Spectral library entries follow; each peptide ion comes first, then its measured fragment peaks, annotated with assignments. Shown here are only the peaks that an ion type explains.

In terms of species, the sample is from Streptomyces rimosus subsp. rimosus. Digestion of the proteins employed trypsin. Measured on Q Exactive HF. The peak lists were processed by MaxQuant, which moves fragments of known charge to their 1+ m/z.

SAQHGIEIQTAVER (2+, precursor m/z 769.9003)
1115.607[100] "y10"|1252.666[90] "y11"|110.072[50] "immonium H"|945.500[45] "y8"
1058.589[21] "y9"|175.119[19] "y1"|1362.702[18] "y12-H2O"|481.217[17] "b5"
396.199[15] "a4"|703.371[14] "y6"|424.194[13] "b4"|816.457[12] "y7"
723.343[10] "b7"|594.300[8] "b6"|1364.688[7] "b13"|195.088[7] "int(HG)"
159.077[6] "b2"|575.317[6] "y5"|287.133[5] "b3"|308.169[4] "int(HGI)"
131.081[4] "a2"|304.160[4] "y2"|474.263[4] "y4"|1234.647[3] "y11-H2O"
200.103[3] "int(AQ)"
Chance of being right: 99%

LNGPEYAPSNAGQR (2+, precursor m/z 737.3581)
729.365[100] "y7"|800.402[45] "y8"|175.120[22] "y1"|963.465[20] "y9"
595.284[8] "y11^2+"|1246.573[7] "y12"|284.124[5] "int(GPE)"|228.136[5] "b2"
136.076[5] "immonium Y"|102.055[5] "immonium E"|390.168[4] "int(PEY)"|1092.515[4] "y10"
632.316[3] "y6"|158.092[3] "y1-NH3"
Chance of being right: 99%